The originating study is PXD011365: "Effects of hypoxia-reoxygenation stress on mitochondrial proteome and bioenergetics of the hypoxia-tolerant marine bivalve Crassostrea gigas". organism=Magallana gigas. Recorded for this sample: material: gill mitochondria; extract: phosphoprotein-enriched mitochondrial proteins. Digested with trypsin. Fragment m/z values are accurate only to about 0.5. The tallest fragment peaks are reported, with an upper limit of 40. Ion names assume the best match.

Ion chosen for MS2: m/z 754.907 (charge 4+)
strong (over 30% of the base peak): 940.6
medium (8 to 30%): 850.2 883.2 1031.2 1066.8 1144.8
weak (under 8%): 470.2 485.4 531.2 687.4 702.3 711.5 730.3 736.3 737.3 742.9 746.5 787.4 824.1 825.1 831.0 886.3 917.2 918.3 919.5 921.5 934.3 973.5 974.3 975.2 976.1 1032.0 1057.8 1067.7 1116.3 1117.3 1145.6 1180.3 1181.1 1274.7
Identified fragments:
787.4 y22³⁺
824.1 y14²⁺
831.0 y23³⁺
850.2 y24³⁺
883.2 y25³⁺
917.2 y16²⁺
921.5 y26³⁺
940.6 y27³⁺
973.5 y28³⁺
1031.2 y18²⁺
1066.8 y19²⁺
1116.3 y20²⁺
1144.8 y21²⁺
1180.3 y22²⁺
Top candidate: VVGDVGMAGVAIDSVEDMKLLFDGIPLKK
ID confidence: 0.99
Elemental formula: C135H226N32O41S2
Theoretical neutral mass: 3015.6025 Da
Bond coverage: 13 of 28